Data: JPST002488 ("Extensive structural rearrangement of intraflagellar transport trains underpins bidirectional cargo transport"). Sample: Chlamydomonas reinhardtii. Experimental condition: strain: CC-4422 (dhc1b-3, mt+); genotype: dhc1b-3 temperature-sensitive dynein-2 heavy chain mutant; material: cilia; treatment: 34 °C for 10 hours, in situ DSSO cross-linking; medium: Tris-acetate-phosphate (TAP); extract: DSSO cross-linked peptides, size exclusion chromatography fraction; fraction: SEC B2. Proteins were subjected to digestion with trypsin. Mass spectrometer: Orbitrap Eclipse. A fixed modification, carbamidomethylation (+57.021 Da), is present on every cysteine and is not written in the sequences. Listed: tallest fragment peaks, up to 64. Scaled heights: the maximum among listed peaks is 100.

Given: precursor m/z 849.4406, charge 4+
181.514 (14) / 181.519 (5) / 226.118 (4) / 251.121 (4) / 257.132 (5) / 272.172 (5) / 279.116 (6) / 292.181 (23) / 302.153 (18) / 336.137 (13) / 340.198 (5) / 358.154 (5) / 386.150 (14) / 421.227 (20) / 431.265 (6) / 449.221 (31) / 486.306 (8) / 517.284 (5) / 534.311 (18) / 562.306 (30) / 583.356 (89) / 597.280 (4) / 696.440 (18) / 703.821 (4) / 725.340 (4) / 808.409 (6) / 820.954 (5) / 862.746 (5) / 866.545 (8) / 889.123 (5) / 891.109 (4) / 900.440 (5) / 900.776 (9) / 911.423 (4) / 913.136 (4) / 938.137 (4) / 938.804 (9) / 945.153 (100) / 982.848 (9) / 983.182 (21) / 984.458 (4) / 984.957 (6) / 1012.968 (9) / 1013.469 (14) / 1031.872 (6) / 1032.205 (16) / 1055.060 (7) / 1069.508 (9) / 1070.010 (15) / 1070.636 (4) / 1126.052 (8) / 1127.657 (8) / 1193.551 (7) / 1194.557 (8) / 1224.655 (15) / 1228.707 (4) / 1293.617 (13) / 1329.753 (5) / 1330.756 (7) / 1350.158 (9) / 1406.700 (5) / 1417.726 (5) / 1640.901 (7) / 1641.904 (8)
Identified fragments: [(272.17, "y2"), (486.31, "y4"), (583.36, "y5"), (292.18, "y5^2"), (696.44, "y6"), (866.55, "y8"), (1070.64, "y10"), (1127.66, "y11"), (1228.71, "y12"), (1329.75, "y13"), (1640.90, "y16"), (820.95, "y16^2"), (1055.06, "y20^2"), (1224.66, "y24^2"), (889.12, "y26^3"), (945.15, "y28^3"), (982.85, "y29^3"), (1031.87, "y30^3"), (302.15, "b3"), (449.22, "b4"), (562.31, "b5"), (1293.62, "b26^2"), (862.75, "b26^3"), (1350.16, "b27^2"), (900.44, "b27^3"), (1406.70, "b28^2"), (938.14, "b28^3"), (421.23, "a4"), (534.31, "a5"), (226.12, "int(PAG)"), (251.12, "int(MF-CO)"), (279.12, "int(MF)"), (336.14, "int(GMF)"), (340.20, "int(PGGK)"), (386.15, "int(PAGC)"), (431.27, "int(FGLL)"), (900.78, "b27^3 M+1"), (983.18, "y29^3 M+1"), (1032.21, "y30^3 M+1"), (1330.76, "y13 M+1"), (1641.90, "y16 M+1")]
Best candidate: LGMFIPAGCPGGKPAYHPDVTTGGFGLLPTLPR
Estimated confidence: high, 99%
Lower-ranked matches: nothing close
Modifications: only the fixed ones
Molecular formula: C156H240N40O41S2
Precursor error: -1.0 ppm
Explained intensity: 79%
Cleavages seen: 17 of 32
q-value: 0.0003
Source protein: Uncharacterized protein (CHLRE_02g144450v5, A8J0T8)
Taxon: Chlamydomonas reinhardtii
Neutral mass: 3393.733 Da
Residues whose order the peaks leave open: L1-M3, P6-A7, G8-C9, P10-K13, P14-H17, P18-V20, G24-F25, T30-L31, P32-R33